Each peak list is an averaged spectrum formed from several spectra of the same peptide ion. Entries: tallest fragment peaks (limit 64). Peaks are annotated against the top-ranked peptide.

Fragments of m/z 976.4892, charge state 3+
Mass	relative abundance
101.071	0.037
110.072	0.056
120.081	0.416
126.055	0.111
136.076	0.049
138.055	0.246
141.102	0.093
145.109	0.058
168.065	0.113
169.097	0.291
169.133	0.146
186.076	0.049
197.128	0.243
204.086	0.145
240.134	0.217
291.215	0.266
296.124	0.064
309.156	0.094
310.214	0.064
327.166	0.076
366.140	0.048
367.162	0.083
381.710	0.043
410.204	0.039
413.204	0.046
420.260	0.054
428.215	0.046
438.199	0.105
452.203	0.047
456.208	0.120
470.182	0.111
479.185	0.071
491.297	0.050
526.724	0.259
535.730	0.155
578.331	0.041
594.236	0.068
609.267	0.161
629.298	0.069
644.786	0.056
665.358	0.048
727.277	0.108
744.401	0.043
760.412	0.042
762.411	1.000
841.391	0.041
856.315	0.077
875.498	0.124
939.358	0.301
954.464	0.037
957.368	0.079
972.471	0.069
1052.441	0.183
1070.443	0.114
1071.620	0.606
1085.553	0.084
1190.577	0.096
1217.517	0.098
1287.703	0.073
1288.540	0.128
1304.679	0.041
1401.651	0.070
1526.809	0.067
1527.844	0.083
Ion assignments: 291.215 [y1 +K(itraq4)] | 420.260 [y2 +E] | 491.297 [y3 +A] | 578.331 [y4 +S] | 665.358 [y5 +S] | 762.411 [y6 +P] | 381.710 [y6²⁺] | 875.498 [y7 +I] | 1071.620 [y9 +PV] | 1287.703 [y11 +SE] | 1526.809 [y14 +PAA] | 727.277 [b6] | 856.315 [b7 +E] | 957.368 [b8 +T] | 1070.443 [b9 +L] | 1217.517 [b10 +F] | 1288.540 [b11 +A] | 1401.651 [b12 +L] | 744.401 [y6-H2O] | 594.236 [b5-H2O] | 629.298 [b6-H3PO4] | 939.358 [b8-H2O] | 972.471 [b9-H3PO4] | 1052.441 [b9-H2O] | 1190.577 [b11-H3PO4] | 141.102 [int(PA-CO)] | 169.097 [int(PA)] | 169.133 [int(PV-CO)] | 197.128 [int(PV)] | 240.134 [int(PAA)] | 310.214 [int(PVI)] | 327.166 [int(PAAS)] | 413.204 [int(SEPV)] | 456.208 [int(PAASE)] | 120.081 [imm F] | 145.109 [cleaved tag]
Candidate: (itraq4)-GS(ph)GSVDETLFALPAASEPVIPSSAEK(itraq4)
Confidence: weak
Lower-ranked matches: (itraq4)-GSGS(ph)VDETLFALPAASEPVIPSSAEK(itraq4) [weak]
Source protein: Reticulon-4 (Rtn4, Q99P72); Position in protein: 164-189; Taxon: Mus musculus

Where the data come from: Species sampled: Mus musculus. Method used for fragmentation: HCD.